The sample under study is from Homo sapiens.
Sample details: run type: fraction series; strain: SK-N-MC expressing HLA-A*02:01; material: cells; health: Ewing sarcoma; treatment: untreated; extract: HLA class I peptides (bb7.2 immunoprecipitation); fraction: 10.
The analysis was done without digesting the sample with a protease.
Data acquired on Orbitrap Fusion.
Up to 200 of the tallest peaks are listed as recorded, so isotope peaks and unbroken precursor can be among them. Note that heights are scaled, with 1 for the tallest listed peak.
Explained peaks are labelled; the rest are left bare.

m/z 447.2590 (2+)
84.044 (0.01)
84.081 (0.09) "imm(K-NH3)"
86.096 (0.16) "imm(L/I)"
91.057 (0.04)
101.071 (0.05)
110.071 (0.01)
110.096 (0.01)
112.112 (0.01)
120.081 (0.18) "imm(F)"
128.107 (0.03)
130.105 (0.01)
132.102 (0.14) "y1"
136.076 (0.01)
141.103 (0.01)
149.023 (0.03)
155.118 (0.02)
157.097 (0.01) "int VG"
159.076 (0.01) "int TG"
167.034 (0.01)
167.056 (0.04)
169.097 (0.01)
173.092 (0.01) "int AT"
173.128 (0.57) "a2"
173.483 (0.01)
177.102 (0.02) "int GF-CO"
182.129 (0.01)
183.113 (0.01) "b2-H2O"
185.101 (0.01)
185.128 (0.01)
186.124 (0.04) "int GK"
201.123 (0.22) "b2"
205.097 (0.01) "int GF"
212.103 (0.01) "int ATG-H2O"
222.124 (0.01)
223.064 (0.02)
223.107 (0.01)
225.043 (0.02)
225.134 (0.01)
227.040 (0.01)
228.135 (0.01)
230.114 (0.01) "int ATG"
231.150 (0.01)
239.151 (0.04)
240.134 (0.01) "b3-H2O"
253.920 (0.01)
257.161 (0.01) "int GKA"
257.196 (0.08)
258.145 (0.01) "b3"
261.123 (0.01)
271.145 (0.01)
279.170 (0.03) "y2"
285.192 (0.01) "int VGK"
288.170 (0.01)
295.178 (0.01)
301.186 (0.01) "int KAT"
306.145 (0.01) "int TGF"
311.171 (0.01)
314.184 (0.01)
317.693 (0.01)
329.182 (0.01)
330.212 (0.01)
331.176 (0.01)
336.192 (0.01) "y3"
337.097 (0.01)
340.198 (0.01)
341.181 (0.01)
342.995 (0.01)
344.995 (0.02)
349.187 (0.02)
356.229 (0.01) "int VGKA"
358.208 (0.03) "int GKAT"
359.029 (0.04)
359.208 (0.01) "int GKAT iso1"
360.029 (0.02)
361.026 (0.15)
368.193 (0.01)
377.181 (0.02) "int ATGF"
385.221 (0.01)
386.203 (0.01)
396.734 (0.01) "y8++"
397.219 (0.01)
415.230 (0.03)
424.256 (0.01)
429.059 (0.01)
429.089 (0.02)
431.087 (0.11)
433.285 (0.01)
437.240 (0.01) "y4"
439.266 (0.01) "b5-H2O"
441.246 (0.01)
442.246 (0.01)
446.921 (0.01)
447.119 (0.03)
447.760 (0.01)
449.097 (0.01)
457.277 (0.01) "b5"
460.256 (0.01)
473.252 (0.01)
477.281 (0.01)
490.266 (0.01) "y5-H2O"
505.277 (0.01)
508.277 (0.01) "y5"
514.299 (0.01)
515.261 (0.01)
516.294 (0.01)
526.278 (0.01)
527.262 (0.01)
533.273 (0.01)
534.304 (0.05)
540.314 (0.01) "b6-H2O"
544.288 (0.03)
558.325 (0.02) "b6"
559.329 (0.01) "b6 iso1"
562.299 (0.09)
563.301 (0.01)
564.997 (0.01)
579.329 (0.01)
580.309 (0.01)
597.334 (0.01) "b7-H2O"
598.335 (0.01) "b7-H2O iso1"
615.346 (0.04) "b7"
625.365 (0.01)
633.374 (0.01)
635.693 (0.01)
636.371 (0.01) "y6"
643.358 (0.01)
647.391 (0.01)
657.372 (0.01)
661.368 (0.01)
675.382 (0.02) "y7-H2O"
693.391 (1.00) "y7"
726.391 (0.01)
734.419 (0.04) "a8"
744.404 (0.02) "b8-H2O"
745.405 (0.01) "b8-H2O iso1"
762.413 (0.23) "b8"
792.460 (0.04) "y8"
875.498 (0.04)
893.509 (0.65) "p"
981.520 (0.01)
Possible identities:
1. TVGKATGFL (99%)
Modified residues: none | Precursor mass error: +1.8 ppm | Explained intensity: 73% | Precursor neutral mass: 892.503 Da | Order not shown by the fragments: none